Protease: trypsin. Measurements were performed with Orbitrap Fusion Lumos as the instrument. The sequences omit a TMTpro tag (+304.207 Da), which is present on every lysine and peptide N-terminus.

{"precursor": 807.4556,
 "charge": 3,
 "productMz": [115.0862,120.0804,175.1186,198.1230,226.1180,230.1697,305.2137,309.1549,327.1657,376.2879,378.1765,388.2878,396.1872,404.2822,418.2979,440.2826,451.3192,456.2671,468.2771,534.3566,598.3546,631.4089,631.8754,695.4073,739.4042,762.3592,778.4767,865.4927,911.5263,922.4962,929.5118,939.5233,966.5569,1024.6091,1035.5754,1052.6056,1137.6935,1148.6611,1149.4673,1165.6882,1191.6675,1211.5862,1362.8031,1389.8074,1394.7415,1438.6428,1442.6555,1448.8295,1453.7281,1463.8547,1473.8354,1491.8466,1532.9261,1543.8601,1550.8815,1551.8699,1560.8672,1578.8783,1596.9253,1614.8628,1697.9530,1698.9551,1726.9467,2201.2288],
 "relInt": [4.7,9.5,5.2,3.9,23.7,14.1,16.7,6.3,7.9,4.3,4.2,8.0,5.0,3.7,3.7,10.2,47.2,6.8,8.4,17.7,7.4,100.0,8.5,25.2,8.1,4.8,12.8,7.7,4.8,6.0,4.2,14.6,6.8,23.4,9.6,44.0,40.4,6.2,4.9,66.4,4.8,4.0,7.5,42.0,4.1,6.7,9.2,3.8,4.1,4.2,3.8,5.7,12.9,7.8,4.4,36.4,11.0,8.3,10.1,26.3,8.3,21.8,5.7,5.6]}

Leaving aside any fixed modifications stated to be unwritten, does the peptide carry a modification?
Yes. Modification(s): oxidation on M14.

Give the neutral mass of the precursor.
By the relation M = (m/z − 1.00728) × 3, M is 2419.345 Da.

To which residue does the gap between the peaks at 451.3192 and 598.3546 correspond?
Difference 147.0354, in line with methionine (M) with oxidation (residue mass 147.0354).

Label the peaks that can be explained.
451.3192 y1 +K
598.3546 y2 +M[Oxidation]
695.4073 y3 +P
929.5118 y5 +SF
468.2771 b1 +Y
739.4042 b3 +RD
939.5233 b5 +TV
1052.6056 b6 +L
1165.6882 b7 +L
631.8754 b8(2+) +P
1491.8466 b10 +QT
1578.8783 b11 +S
534.3566 y2-CH4SO
631.4089 y3-CH4SO
778.4767 y4-CH4SO
966.5569 y6-CH4SO
1191.6675 y8-CH4SO
922.4962 b5-NH3
1035.5754 b6-NH3
1148.6611 b7-NH3
1473.8354 b10-H2O
1560.8672 b11-H2O
440.2826 a1
911.5263 a5
1024.6091 a6
1137.6935 a7
1463.8547 a10
1550.8815 a11
309.1549 PQT-H2O internal
327.1657 PQT internal
120.0804 imm(F)
305.2137 tag ion

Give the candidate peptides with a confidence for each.
YRDTVLLPQTSFPM[Oxidation]K
Probability correct: 0.99
Runners-up: -

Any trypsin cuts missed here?
1 in total, after R2.

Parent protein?
Isoleucine--tRNA ligase, mitochondrial (Iars2, Q8BIJ6), residues 60 to 74.

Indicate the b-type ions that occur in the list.
b1, b3, b5, b6, b7, b8, b10 and b11.

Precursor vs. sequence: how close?
Theory gives m/z 807.4550; the error is then +0.8 ppm.